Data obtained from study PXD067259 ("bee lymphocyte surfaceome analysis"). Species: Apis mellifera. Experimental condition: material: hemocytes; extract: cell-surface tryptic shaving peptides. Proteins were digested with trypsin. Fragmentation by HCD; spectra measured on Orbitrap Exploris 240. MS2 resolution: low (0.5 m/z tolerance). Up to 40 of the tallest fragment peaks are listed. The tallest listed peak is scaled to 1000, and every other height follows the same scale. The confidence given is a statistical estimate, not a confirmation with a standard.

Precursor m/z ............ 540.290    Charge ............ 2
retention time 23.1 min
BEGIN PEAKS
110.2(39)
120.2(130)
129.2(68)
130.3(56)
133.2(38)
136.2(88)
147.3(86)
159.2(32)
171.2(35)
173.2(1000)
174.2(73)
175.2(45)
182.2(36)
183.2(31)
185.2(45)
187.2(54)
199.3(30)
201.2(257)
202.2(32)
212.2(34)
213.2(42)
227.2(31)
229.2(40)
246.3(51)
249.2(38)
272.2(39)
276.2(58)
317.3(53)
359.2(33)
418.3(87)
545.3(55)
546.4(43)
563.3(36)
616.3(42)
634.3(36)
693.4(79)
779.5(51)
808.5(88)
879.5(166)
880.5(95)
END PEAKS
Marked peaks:
147.3: y(1)
246.3: y(2)
317.3: y(3)
418.3: y(4)
693.4: y(6)
808.5: y(7)
879.5: y(8)
201.2: b(2)
272.2: b(3)
129.2: y(1)-H2O
229.2: y(2)-NH3
173.2: a(2)
359.2: a(4)
120.2: immonium F
880.5: y(8) 13C
Sequences that fit:
  SLADFQTAVK: high
Molecular formula: C48H78N12O16; Calculated monoisotopic mass: 1078.5659 Da; Share of listed intensity explained: 67%; Protein match: 26S proteasome non-ATPase regulatory subunit 11 (408397, A0A7M7GJD5); Protein positions: 299-308; Neutral mass: 1078.565 Da